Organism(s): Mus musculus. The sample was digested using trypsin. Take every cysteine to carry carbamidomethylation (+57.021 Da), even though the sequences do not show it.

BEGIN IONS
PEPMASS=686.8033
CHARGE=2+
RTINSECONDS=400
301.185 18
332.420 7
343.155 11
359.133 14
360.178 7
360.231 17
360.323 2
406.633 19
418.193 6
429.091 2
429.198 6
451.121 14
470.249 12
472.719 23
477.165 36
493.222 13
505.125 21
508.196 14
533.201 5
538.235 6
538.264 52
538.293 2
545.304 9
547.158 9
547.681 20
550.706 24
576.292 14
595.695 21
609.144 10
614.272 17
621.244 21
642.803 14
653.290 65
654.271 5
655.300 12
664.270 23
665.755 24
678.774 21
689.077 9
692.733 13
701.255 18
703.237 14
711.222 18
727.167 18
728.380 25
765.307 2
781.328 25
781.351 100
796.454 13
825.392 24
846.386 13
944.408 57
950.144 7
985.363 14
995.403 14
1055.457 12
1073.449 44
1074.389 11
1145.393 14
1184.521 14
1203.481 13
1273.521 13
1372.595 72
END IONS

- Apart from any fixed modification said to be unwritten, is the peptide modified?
  No, there is none to report.

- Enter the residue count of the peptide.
  A total of 11 residues.

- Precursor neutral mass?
  First m/z − 1.00728, then × 2: 1371.592 Da.

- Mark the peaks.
  - b4, 429.198
- y4, 538.264
- y5, 653.290
- y6, 781.351
- y7, 944.408
- y8-18, 1055.457
- y8, 1073.449
- y10, 1273.521
- parent, 1372.595

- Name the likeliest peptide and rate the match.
  VAEEYQDSFER
Conf.: confident, 99%